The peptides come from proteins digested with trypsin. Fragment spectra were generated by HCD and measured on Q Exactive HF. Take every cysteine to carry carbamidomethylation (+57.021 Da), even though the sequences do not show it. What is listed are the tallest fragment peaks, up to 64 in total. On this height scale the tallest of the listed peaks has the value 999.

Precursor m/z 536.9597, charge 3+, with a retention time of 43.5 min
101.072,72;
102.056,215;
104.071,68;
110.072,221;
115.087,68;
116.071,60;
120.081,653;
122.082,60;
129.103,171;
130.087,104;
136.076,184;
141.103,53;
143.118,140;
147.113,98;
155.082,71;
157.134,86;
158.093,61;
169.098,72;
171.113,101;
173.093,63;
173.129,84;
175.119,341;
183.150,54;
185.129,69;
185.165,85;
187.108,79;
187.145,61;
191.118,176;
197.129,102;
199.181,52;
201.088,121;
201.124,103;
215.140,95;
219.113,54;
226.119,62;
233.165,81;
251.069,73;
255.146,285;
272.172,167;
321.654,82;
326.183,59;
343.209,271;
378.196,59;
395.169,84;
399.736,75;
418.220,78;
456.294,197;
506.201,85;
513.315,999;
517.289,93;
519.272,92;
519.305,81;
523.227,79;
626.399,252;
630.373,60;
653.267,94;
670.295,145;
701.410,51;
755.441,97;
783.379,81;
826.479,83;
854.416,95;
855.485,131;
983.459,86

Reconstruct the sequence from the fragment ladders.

The neutral mass of the precursor (m/z 536.9597, 3+) is 1607.857 Da.

y series read C-terminus first; origin at water plus a proton (19.018):
y1 175.119: +156.101 = R
y2 272.172: +97.053 = P
y3 343.209: +71.037 = A
y4 456.294: +113.085 = L/I
y5 513.315: +57.021 = G
y6 626.399: +113.084 = L/I
y7 755.441: +129.042 = E
y8 826.479: +71.038 = A
Remaining mass between the last y ion and MH+: 782.39 = a gap of unknown composition

The b ions, taken from the N-terminus, build up from a proton (1.007):
b 395.169: +394.162 = a gap of unknown composition
b 523.227: +128.058 = Q
b 670.295: +147.068 = F
b 783.379: +113.084 = L/I
b 854.416: +71.037 = A
b 983.459: +129.043 = E

Putting the steps together: [394.162 Da]QFLAELGLAPR. This is not a full sequence. Read L as L or I.

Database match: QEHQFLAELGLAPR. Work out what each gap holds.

394.162 Da is QEH, whose residues add up to 394.160.
Calculated mass 1607.842 Da; observed 1607.857 Da.

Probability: 0.99
Peaks accounted for:
101.072 a1+
102.056 immonium E
110.072 immonium H
120.081 immonium F
141.103 int AP-CO
143.118 int LG-CO
157.134 int LA-CO
158.093 y1-NH3+
169.098 int AP
171.113 int LG
173.093 int AE-CO
175.119 y1+
185.129 int LA
201.088 int AE
255.146 y2-NH3+
272.172 y2+
326.183 y3-NH3+
343.209 y3+
395.169 b3+
456.294 y4+
506.201 b4-NH3+
513.315 y5+
523.227 b4+
626.399 y6+
653.267 b5-NH3+
670.295 b5+
755.441 y7+
783.379 b6+
826.479 y8+
854.416 b7+
983.459 b8+